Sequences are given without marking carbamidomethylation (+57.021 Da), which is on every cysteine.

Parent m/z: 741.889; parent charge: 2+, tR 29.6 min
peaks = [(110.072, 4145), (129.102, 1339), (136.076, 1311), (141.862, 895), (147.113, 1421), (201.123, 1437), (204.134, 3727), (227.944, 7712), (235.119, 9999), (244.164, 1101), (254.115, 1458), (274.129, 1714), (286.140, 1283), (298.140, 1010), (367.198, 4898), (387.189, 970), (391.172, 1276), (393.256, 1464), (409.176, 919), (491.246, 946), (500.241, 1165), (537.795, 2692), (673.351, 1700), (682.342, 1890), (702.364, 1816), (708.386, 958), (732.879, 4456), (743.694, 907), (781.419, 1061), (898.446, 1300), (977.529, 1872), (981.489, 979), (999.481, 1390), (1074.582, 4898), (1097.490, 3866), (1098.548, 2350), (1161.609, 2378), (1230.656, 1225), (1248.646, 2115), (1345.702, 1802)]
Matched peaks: 110.072 = immonium H; 129.102 = y1-H2O; 136.076 = immonium Y; 147.113 = y1; 201.123 = int TV; 204.134 = y2; 235.119 = b2; 367.198 = y3; 391.172 = b4-H2O; 500.241 = b10-H2O^2; 537.795 = y10^2; 673.351 = y13^2; 682.342 = y6; 702.364 = b7; 732.879 = precursor-H2O^2; 781.419 = y7; 898.446 = b9-H2O; 977.529 = y9; 999.481 = b10-H2O; 1074.582 = y10; 1098.548 = b11-H2O; 1161.609 = y11; 1248.646 = y12; 1345.702 = y13
First choice: HPSSPPVVDTVYGK
Match probability: 90%
Runners-up: none
Modifications: none
Calculated mass: 1481.7514 Da
Intensity explained: 69%
Bond coverage: 10 of 13
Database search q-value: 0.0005
Measured neutral mass: 1481.763 Da
Termini: one end was not made by the enzyme

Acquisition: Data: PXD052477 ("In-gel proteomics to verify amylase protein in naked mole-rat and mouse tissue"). The study covers Mus musculus and Heterocephalus glaber. Conditions of this sample: extract: in-gel tryptic digest. Proteolysis: trypsin. Setup: Orbitrap Exploris 480, HCD.